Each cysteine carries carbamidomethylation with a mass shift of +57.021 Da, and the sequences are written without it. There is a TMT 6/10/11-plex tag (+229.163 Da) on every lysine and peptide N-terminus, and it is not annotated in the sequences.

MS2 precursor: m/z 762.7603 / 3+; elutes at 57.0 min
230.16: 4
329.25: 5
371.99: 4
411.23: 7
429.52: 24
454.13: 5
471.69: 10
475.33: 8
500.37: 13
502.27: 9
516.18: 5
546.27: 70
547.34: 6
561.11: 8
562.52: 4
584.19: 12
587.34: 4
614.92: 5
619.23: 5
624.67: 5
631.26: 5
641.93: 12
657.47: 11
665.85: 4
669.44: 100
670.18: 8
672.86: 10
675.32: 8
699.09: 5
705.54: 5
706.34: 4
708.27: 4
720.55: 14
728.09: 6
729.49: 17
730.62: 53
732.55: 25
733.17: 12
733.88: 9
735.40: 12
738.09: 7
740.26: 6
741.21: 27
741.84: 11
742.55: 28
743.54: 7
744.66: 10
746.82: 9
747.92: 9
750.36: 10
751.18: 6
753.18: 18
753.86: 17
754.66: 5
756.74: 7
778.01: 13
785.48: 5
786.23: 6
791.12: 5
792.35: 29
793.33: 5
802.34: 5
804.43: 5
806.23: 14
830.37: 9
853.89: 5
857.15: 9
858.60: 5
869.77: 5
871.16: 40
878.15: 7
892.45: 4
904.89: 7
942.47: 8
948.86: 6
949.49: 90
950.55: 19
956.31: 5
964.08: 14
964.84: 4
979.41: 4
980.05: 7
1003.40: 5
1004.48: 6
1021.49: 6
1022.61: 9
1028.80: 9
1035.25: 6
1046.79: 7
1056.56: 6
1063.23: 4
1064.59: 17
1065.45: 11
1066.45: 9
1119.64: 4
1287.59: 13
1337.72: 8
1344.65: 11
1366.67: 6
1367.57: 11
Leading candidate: VGPP(+15.99)GPAGAP(+15.99)GPAGPLGEP(+15.99)GK
Match confidence: 60%
Runners-up: VGPPGP(+15.99)AGAP(+15.99)GPAGPLGEP(+15.99)GK (10%); something unlisted (30%)
Peak assignments for the first candidate:
ion	m/z
b(1)	329.25
y(7) 2+	471.69
y(8) 2+	500.37
y(3)	546.27
y(3) iso1	547.34
y(10) 2+	584.19
y(12) 2+	669.44
b(14) 2+	672.86
y(4)	675.32
y(5)	732.55
y(14) 2+	733.88
b(6)	750.36
b(6) iso1	751.18
b(16) 2+	778.01
b(18) 2+	871.16
y(7)	942.47
b(9)	949.49
b(9) iso1	950.55
y(20) 2+	979.41
b(11)	1119.64
b(13)	1287.59
y(12)	1337.72
b(14)	1344.65

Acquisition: The sample material stems from Homo sapiens. Recorded for this sample: material: formalin-fixed paraffin-embedded tumour tissue; clinical group: soft tissue sarcoma; mixed: 10 sarcoma patient samples plus pooled reference; fraction: high-pH fraction 04. Digestion: trypsin. The instrument in this experiment was Orbitrap Fusion Lumos; ions were fragmented by CID. Fragments were measured at unit resolution, so match them within 0.5 m/z.